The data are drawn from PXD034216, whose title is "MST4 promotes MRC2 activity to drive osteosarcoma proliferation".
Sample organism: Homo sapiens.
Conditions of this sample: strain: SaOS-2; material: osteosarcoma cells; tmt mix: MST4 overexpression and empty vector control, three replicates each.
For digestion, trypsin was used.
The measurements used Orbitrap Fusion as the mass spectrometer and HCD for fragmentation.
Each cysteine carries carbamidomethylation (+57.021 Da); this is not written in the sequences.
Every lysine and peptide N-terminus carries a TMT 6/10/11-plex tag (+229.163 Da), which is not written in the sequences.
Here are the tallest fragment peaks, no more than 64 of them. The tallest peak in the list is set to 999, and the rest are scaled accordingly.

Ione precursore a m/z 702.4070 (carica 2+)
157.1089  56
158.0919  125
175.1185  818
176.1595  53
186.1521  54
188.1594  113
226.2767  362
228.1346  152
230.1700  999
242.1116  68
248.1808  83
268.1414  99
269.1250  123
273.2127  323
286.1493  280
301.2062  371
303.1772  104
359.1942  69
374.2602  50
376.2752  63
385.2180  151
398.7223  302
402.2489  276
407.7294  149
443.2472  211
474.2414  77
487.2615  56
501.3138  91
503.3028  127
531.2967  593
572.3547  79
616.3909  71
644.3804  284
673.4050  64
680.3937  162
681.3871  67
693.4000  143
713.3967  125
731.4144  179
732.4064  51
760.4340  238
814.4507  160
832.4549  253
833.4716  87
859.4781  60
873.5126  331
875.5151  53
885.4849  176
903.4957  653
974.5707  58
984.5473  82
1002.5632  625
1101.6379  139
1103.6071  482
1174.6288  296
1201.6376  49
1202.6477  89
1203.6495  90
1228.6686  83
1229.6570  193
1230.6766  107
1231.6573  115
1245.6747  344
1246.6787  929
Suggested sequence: ATEISTAVVQR - confident
PTMs: only the fixed ones
Chemical formula: C57[13C]4H107N16[15N]O20
Precursor error: +0.8 ppm
Explained intensity: 65%
Species: Homo sapiens
Order not shown by the fragments: none
Peak identities:
m/z 230.1700: intact tag
m/z 175.1185: y1
m/z 903.4957: b7
m/z 1002.5632: b8
m/z 531.2967: b3
m/z 1103.6071: y10
m/z 301.2062: b1
m/z 873.5126: y8
m/z 273.2127: a1
m/z 644.3804: b4
m/z 286.1493: y2-NH3
m/z 402.2489: b2
m/z 832.4549: b6
m/z 760.4340: y7
m/z 731.4144: b5
m/z 885.4849: b7-H2O
m/z 814.4507: b6-H2O
m/z 228.1346: VQ internal
m/z 385.2180: y3-NH3
m/z 693.4000: p-H2O^2
m/z 1101.6379: b9
m/z 503.3028: a3
m/z 158.0919: y1-NH3
m/z 713.3967: b5-H2O
m/z 303.1772: y2
m/z 501.3138: y4
m/z 984.5473: b8-H2O
m/z 572.3547: y5
m/z 359.1942: STAV internal
m/z 673.4050: y6
m/z 974.5707: a8
m/z 157.1089: y1-H2O
m/z 374.2602: a2